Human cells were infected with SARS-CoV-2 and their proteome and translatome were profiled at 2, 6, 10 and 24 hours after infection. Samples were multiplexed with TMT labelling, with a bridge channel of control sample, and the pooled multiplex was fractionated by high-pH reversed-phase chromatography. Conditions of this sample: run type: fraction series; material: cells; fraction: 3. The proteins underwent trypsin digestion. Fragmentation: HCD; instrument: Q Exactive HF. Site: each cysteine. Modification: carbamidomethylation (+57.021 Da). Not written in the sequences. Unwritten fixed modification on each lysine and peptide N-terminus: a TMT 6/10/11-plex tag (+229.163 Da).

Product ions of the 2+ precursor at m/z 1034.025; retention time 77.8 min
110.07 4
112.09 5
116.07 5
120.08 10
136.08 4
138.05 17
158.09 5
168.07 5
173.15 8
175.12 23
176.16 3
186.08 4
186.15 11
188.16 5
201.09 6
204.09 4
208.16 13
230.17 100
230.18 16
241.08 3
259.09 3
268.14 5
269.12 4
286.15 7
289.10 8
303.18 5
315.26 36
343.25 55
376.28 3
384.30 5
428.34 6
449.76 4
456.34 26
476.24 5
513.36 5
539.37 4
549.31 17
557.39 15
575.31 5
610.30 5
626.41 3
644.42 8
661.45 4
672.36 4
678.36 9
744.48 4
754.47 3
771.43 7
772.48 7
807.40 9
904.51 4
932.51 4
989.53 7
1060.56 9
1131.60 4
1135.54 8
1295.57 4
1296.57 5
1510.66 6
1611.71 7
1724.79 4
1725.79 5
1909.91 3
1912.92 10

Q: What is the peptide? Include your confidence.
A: LLTSQCGAAEEEFVQR (prob. 99%)

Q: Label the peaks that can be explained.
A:
- 112.09: imm(R-NH3)
- 120.08: imm(F)
- 158.09: y1-NH3
- 175.12: y1
- 201.09: int(AE)
- 230.17: whole tag
- 241.08: int(EE-H2O)
- 259.09: int(EE)
- 286.15: y2-NH3
- 289.10: int(QC)
- 303.18: y2
- 315.26: a1
- 343.25: b1
- 428.34: a2
- 456.34: b2
- 539.37: b3-H2O
- 549.31: y4
- 557.39: b3
- 626.41: b4-H2O
- 644.42: b4
- 678.36: y5
- 744.48: a5
- 754.47: b5-H2O
- 772.48: b5
- 807.40: y6
- 904.51: a6
- 932.51: b6
- 989.53: b7
- 1060.56: b8
- 1131.60: b9
- 1135.54: y10
- 1295.57: y11
- 1296.57: y11 isotope
- 1510.66: y13
- 1611.71: y14
- 1724.79: y15
- 1725.79: y15 isotope

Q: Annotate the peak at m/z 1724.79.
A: m/z 1724.79, ion y15, the last 15 residues (LTSQCGAAEEEFVQR), charge 1+.

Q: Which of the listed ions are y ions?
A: y1, y2, y4, y5, y6, y10, y11, y13, y14 and y15.